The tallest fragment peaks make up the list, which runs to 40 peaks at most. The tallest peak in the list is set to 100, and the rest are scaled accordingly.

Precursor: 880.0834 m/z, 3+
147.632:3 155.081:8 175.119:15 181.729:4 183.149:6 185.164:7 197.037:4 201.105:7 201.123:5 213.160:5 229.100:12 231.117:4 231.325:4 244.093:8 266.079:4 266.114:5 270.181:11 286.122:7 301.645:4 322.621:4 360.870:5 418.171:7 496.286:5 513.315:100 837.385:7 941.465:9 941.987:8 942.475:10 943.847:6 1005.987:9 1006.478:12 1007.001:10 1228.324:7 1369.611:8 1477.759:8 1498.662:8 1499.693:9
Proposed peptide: DQGPMVEC(cam)NIGFIETYRDPAGIR [0.60]
Precursor neutral mass: 2637.228 Da
Identified fragments: 155.081 is int. GP, 175.119 is y1, 201.105 is int. PM-CO, 229.100 is int. PM, 231.117 is int. MV, 244.093 is b2, 286.122 is int. GPM, 496.286 is y5-NH3, 513.315 is y5, 941.465 is y16^2+, 1005.987 is y17^2+, 1477.759 is y13-NH3

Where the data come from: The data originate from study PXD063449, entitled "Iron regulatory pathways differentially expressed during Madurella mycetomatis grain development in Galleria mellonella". The origin of the sample is Madurella mycetomatis. Recorded for this sample: strain: MM55; material: mycelia; treatment: iron limitation; time: 7 days; medium: iron-deplete yeast nitrogen base with glucose and glutamine, pH 6.5; extract: SDS lysate, FASP tryptic digest. The digestion used trypsin. The mass spectrometer used was Q Exactive, with HCD as the fragmentation method.